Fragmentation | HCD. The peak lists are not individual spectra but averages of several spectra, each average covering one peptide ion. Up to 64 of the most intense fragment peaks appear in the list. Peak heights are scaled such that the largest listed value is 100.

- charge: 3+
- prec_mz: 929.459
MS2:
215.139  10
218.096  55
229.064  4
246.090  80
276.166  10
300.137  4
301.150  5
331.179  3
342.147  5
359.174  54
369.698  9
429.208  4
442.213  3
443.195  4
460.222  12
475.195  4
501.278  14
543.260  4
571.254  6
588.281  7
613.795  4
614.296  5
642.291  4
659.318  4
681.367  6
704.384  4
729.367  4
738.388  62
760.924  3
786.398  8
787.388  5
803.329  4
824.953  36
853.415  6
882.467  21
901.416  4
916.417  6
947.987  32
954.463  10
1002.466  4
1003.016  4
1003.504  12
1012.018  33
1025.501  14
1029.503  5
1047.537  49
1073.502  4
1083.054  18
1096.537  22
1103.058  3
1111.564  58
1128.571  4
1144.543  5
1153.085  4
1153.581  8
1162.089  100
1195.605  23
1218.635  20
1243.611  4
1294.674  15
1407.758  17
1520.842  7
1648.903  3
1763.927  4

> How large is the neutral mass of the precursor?
Taking the proton mass 1.00728 off the m/z and then multiplying by 3 gives 2785.355 Da.

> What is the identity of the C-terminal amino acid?
That is arginine (R).

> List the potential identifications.
NMITGAAQM[Carbamidomethyl]DGAILVVAATDGPMPQTR
Conf.: 85%
Competing matches: NMITGAAQMD[Carbamidomethyl]GAILVVAATDGPMPQTR, 15%

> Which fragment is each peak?
218.096: a2+; 229.064: b2-NH3+; 246.090: b2+; 276.166: y2+; 301.150: internal TGAA; 331.179: a3+; 342.147: b3-NH3+; 359.174: b3+; 442.213: b4-H2O+; 443.195: b4-NH3+; 460.222: b4+; 501.278: y4+; 571.254: b6-NH3+; 588.281: b6+; 613.795: y12-NH3++; 614.296: y12-NH3++ iso1; 642.291: b7-NH3+; 659.318: b7+; 729.367: y6+; 786.398: y7+; 787.388: y7+ iso1; 901.416: y8+; 1002.466: y9+; 1073.502: y10+; 1144.543: y11+; 1243.611: y12+

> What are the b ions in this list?
b2, b3, b4, b6 and b7.

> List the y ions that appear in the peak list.
y2, y4, y6, y7, y8, y9, y10, y11 and y12.

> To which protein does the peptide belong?
Elongation factor Tu 2 (tufB, P0CE48), residues 91 to 117; number of other genes with the same peptide: 1.